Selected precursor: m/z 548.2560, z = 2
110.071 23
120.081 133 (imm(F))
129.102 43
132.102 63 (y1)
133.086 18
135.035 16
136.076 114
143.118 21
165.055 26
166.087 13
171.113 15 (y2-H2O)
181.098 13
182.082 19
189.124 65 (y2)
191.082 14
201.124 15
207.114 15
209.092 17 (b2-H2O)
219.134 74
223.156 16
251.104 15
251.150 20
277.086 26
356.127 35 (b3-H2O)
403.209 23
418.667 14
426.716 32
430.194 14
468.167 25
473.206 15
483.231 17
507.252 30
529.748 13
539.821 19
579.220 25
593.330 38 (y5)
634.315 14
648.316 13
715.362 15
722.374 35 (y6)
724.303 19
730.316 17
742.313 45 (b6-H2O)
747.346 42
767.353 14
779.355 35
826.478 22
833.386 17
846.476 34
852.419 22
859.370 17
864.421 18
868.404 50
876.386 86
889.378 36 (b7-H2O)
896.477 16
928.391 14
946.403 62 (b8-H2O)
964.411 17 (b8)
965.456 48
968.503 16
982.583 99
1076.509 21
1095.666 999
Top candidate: EPM[Oxidation]EKEFGL [firm, 99%]
Mods: oxidation on M3
Theoretical neutral mass: 1094.4954 Da
Matched intensity: 19%
Bonds covered: 4 of 8
Protein match: Guanine nucleotide-binding protein-like 3 (GNL3, Q9BVP2)
Species: Homo sapiens
Precursor neutral mass: 1094.497 Da
Residues the ladder does not order: E1-M3, K5-F7

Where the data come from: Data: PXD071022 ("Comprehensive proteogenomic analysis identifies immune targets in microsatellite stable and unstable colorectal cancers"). Material from Homo sapiens was analysed. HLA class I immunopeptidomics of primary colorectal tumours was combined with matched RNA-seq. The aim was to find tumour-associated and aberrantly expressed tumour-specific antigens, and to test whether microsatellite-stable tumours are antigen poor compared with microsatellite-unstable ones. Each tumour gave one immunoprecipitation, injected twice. Protease: none. Source instrument: Orbitrap Ascend.